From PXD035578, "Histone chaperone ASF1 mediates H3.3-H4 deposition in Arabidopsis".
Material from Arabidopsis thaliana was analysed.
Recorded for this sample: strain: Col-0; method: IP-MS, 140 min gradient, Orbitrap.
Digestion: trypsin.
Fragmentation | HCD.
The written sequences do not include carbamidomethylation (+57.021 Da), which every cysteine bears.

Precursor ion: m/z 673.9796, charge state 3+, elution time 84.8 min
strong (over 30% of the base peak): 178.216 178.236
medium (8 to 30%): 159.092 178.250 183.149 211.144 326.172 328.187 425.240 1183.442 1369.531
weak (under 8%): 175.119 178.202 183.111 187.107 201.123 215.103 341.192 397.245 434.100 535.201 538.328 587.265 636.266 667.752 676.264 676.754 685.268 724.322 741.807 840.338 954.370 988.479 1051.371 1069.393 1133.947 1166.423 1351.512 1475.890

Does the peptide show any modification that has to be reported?
No reportable modification.

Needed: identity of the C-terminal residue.
That is lysine (K).

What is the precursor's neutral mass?
2018.917 Da, calculated as (m/z − 1.00728) × 3.

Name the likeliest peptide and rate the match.
IPLDVIWNDDDHMDGHK (near certain)

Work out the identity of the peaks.
341.192 [y3], 587.265 [y5], 724.322 [y6], 954.370 [y8], 1069.393 [y9], 535.201 [y9++], 1183.442 [y10], 1369.531 [y11], 685.268 [y11++], 741.807 [y12++], 211.144 [b2], 538.328 [b5], 1051.371 [y9-H2O], 1166.423 [y10-NH3], 1351.512 [y11-H2O], 676.264 [y11-H2O++], 676.754 [y11-NH3++], 840.338 [y14-NH3++], 183.149 [a2], 326.172 [int. PLD], 328.187 [int. LDV], 425.240 [int. PLDV], 159.092 [imm W]

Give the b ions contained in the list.
b2 and b5.